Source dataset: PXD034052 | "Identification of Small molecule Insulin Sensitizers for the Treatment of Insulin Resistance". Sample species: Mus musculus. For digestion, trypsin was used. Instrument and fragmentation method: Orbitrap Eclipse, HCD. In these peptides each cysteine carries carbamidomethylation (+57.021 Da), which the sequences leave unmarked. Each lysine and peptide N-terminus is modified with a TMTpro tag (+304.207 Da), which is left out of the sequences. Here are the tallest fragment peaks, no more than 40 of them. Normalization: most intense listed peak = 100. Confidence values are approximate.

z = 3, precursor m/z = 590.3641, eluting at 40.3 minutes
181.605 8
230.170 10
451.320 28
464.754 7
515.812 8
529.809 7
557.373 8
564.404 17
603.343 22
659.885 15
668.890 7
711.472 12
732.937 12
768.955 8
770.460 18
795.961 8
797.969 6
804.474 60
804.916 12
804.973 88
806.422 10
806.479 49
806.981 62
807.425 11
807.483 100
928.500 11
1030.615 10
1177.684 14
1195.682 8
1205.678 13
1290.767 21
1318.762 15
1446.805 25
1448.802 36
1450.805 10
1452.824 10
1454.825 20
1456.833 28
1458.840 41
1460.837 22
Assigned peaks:
451.32,y1
564.40,y2
711.47,y3
1195.68,y8
529.81,b7++
1205.68,b8
603.34,b8++
1318.76,b9
659.89,b9++
557.37,b2-NH3
928.50,b6-NH3
464.75,b6-NH3++
1177.68,a8
1290.77,a9
Sequences that fit:
* LRPGGCLFLK, probability 75%
Observed mass: 1768.070 Da